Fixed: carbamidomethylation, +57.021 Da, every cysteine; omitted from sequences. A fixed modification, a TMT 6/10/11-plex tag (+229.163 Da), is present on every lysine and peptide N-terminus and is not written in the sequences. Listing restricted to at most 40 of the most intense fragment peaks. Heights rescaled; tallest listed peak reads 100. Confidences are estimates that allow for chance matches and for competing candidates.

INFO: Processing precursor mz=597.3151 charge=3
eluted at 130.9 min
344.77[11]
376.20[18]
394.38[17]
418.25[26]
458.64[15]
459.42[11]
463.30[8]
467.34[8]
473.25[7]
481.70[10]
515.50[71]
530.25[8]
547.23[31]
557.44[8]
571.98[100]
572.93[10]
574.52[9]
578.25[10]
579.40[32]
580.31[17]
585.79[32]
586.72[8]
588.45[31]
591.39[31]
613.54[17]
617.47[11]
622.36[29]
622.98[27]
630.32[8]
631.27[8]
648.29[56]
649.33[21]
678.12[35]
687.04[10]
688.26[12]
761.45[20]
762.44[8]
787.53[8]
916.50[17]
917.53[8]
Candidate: AQQMVEILTEENR - 99%
Mods: only the fixed ones
Formula: C72[13C]4H129N20[15N]O26S
Calculated monoisotopic mass: 1788.9243 Da
Precursor error: -0.5 ppm
Explained intensity: 65%
Backbone bonds with an ion: 8 of 12
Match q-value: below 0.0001
Species: Homo sapiens
Observed mass: 1788.923 Da
Residues whose order the peaks leave open: A1-Q3, E11-R13
Fragment ions:
418.25: y3
515.50: b7++
530.25: y4-NH3
547.23: y4
557.44: b3
571.98: b8++
591.39: p-H2O+++
613.54: b9-H2O++
617.47: y10++
622.36: b9++
630.32: y5-H2O
648.29: y5
649.33: y5 isotope
678.12: b10-H2O++
687.04: b10++
688.26: b4
761.45: y6
762.44: y6 isotope
787.53: b5
916.50: b6
917.53: b6 isotope

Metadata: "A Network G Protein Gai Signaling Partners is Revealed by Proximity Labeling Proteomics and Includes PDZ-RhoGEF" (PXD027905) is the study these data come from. Organism of origin: Homo sapiens. Digest: trypsin. MS/MS on Orbitrap Fusion, fragmentation by CID. Expect fragment mass errors of up to 0.5 m/z.